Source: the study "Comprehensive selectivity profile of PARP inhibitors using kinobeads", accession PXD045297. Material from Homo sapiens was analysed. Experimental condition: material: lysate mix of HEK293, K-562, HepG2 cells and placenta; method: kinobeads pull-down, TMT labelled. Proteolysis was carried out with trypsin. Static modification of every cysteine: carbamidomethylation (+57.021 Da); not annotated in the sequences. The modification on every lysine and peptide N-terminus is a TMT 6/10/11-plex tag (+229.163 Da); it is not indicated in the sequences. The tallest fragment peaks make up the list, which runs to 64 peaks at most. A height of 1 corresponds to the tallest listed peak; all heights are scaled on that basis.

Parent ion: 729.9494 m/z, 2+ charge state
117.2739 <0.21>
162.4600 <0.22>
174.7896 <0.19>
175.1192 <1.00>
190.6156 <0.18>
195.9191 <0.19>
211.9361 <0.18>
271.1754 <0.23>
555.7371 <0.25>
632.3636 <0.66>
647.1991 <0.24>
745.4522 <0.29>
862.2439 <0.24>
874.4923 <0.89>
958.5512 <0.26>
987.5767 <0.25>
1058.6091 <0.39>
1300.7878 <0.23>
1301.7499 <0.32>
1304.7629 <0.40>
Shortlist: {"GITMIELAILR": "secure, 99%"}
Mods: only the fixed ones; Chemical formula: C63[13C]4H120N15[15N]O17S; Error: -0.0 ppm; Matched intensity: 54%; Source protein: Dual specificity mitogen-activated protein kinase kinase 6 (MAP2K6, P52564); Protein positions: 244-254; Organism: Homo sapiens; Neutral mass: 1457.884 Da; Order taken from the database: G1-M4
Peak annotations:
ion	m/z
y1	175.1192
y2-NH3	271.1754
b4	632.3636
b5	745.4522
b6	874.4923
b7	987.5767
b8	1058.6091